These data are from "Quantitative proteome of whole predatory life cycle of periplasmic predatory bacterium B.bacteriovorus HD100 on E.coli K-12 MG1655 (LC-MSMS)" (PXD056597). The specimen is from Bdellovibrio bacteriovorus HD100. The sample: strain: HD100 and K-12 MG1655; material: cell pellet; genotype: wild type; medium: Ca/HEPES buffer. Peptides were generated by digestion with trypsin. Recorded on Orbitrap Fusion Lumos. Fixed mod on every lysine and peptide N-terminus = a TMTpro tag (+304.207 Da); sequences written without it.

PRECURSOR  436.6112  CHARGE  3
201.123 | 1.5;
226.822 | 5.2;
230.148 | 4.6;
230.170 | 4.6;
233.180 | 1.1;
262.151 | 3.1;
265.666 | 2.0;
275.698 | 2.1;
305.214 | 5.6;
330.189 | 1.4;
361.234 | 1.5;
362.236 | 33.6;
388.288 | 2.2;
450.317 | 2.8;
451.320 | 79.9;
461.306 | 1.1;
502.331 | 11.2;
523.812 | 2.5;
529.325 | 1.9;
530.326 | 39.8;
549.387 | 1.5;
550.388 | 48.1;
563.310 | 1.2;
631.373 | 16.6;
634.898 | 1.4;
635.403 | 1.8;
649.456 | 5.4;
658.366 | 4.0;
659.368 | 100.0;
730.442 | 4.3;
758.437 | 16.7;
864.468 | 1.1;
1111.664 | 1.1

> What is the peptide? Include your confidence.
GPAEVVK
Est. probability: 0.99

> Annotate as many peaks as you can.
451.320,y1
550.388,y2
275.698,y2^2
649.456,y3
362.236,b1
530.326,b3
659.368,b4
758.437,b5
502.331,a3
631.373,a4
730.442,a5
305.214,intact tag

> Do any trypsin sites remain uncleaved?
No site was missed.

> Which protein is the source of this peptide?
Large ribosomal subunit protein bL21 (rplU, Q6MGS3), residues 141 to 147.